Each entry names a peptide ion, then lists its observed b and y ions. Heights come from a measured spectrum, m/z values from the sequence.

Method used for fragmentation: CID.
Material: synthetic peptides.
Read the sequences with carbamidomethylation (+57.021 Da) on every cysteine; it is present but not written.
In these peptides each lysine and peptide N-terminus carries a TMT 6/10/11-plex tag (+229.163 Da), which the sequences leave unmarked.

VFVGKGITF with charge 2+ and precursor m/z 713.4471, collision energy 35
[267.134, 10] <y2> | [329.239, 380] <b1> |
[475.797, 30] <y7^2+> | [476.307, 380] <b2> |
[495.331, 330] <b5^2+> | [523.842, 649] <b6^2+> |
[549.331, 20] <y8^2+> | [575.375, 310] <b3> |
[580.384, 999] <b7^2+> | [630.908, 719] <b8^2+> |
[632.397, 90] <b4> | [794.497, 80] <y5> |
[851.519, 599] <y6> | [950.587, 340] <y7> |
[989.655, 20] <b5> | [1046.676, 20] <b6> |
[1097.656, 759] <y8> | [1159.760, 30] <b7>

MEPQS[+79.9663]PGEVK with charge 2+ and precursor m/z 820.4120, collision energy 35
[361.211, 60] <b1> | [376.276, 150] <y1> |
[463.233, 20] <y6^2+> | [475.344, 130] <y2> |
[490.253, 360] <b2> | [527.263, 10] <y7^2+> |
[575.789, 10] <y8^2+> | [587.306, 40] <b3> |
[604.387, 50] <y3> | [640.310, 20] <y9^2+> |
[661.408, 30] <y4> | [715.365, 60] <b4> |
[758.461, 999] <y5> | [925.459, 20] <y6> |
[979.416, 20] <b6> | [1036.437, 20] <b7> |
[1053.518, 90] <y7> | [1150.571, 190] <y8> |
[1165.480, 80] <b8> | [1264.548, 70] <b9>

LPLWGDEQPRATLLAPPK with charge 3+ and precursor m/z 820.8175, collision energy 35
[343.254, 140] <b1> | [376.276, 120] <y1> |
[377.755, 20] <y5^2+> | [440.307, 10] <b2> |
[473.328, 50] <y2> | [553.391, 20] <b3> |
[570.381, 240] <y3> | [641.418, 60] <y4> |
[646.916, 80] <y10^2+> | [710.945, 60] <y11^2+> |
[711.391, 100] <b10^2+> | [739.470, 50] <b4> |
[746.909, 30] <b11^2+> | [754.502, 30] <y5> |
[775.467, 519] <y12^2+> | [796.492, 30] <b5> |
[797.433, 30] <b12^2+> | [832.980, 30] <y13^2+> |
[853.975, 50] <b13^2+> | [861.491, 70] <y14^2+> |
[910.517, 40] <b14^2+> | [911.519, 270] <b6> |
[946.036, 230] <b15^2+> | [954.531, 90] <y15^2+> |
[968.634, 30] <y7> | [994.562, 30] <b16^2+> |
[1011.073, 10] <y16^2+> | [1039.671, 20] <y8> |
[1040.561, 50] <b7> | [1043.088, 20] <b17^2+> |
[1059.599, 999] <y17^2+> | [1168.620, 30] <b8> |
[1549.926, 60] <y12>

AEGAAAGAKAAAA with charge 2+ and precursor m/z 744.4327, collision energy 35
[301.207, 80] <b1> | [430.250, 180] <b2> |
[487.271, 90] <b3> | [529.811, 10] <y11^2+> |
[558.308, 200] <b4> | [593.353, 519] <b9^2+> |
[594.333, 20] <y12^2+> | [628.872, 759] <b10^2+> |
[629.346, 230] <b5> | [660.424, 100] <y5> |
[664.390, 999] <b11^2+> | [699.909, 829] <b12^2+> |
[700.383, 220] <b6> | [731.461, 40] <y6> |
[757.404, 80] <b7> | [788.483, 230] <y7> |
[828.441, 100] <b8> | [859.520, 200] <y8> |
[930.557, 190] <y9> | [1001.594, 60] <y10> |
[1058.616, 260] <y11> | [1187.658, 130] <y12>

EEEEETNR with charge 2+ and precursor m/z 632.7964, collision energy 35
[289.162, 50] <y2> | [324.651, 10] <y5^2+> |
[359.213, 220] <b1> | [390.210, 559] <y3> |
[488.255, 460] <b2> | [519.252, 559] <y4> |
[617.298, 679] <b3> | [648.295, 370] <y5> |
[746.341, 899] <b4> | [777.337, 340] <y6> |
[875.383, 999] <b5> | [906.380, 280] <y7> |
[976.431, 240] <b6> | [1090.474, 340] <b7>